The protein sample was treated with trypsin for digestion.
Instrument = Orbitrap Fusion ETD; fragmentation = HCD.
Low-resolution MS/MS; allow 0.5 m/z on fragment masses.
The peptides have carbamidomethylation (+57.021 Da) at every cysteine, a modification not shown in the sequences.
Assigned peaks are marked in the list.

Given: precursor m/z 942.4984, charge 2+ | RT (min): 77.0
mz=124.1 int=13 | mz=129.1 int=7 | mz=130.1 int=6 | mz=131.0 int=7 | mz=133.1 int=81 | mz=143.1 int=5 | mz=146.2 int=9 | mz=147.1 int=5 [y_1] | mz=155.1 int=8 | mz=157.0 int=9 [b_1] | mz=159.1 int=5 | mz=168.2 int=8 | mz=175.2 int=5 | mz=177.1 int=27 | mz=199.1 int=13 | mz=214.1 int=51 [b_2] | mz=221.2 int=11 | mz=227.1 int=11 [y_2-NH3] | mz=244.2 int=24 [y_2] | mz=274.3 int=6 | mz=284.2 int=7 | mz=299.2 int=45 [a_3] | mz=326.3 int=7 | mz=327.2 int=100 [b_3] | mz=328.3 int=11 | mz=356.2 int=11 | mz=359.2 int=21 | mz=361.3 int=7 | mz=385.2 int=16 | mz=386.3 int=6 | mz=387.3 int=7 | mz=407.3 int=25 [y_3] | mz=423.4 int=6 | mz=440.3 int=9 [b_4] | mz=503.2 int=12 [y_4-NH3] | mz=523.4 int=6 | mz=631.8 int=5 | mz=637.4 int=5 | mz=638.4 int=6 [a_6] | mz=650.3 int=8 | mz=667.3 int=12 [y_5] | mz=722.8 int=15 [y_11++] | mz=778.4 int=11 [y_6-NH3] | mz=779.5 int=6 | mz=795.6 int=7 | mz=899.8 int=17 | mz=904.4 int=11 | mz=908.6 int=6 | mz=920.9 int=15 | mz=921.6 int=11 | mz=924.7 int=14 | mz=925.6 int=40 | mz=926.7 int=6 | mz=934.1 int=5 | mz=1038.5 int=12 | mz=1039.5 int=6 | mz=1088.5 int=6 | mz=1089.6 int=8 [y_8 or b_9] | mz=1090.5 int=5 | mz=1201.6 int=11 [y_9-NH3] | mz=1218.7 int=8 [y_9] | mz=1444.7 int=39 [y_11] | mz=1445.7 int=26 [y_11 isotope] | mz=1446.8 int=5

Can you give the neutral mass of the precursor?
Taking the proton mass 1.00728 off the m/z and then multiplying by 2 gives 1882.982 Da.

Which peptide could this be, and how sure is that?
[Carbamyl]-LGLIPEEFFQFLYPK
Confidence: 0.85

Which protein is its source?
ATP synthase peripheral stalk subunit b, mitochondrial (Atp5pb, Q9CQQ7), residues 56 to 70.

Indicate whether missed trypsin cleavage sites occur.
Missed sites: 0.